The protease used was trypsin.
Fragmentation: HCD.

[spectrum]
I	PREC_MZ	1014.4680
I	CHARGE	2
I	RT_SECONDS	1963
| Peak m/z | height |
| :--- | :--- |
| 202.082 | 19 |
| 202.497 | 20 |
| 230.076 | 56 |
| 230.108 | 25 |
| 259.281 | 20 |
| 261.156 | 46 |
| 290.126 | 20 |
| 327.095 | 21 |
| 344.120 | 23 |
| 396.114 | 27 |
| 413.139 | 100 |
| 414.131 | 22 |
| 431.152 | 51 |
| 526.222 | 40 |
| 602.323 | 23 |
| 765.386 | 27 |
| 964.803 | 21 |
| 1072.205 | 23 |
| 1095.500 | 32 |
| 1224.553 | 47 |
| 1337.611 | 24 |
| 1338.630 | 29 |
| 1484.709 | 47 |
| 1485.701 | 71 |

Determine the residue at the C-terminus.
It is lysine (K).

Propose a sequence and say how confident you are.
DNNSIFLETDNYNNLNK
Estimated confidence: almost certain
Runners-up: n/a

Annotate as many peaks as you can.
{"413.139": "b4-H2O", "1485.701": "y12 M+1", "230.076": "b2", "431.152": "b4", "1484.709": "y12", "1224.553": "y10", "261.156": "y2", "526.222": "b5-H2O", "1095.500": "y9", "1338.630": "y11 M+1", "765.386": "y6", "1337.611": "y11", "602.323": "y5", "344.120": "b3", "414.131": "b4-NH3", "327.095": "b3-NH3", "202.082": "a2"}

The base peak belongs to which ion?
Peak m/z 413.139 -> b4-H2O: the first 4 residues (DNNS), charge 1+ after loss of water.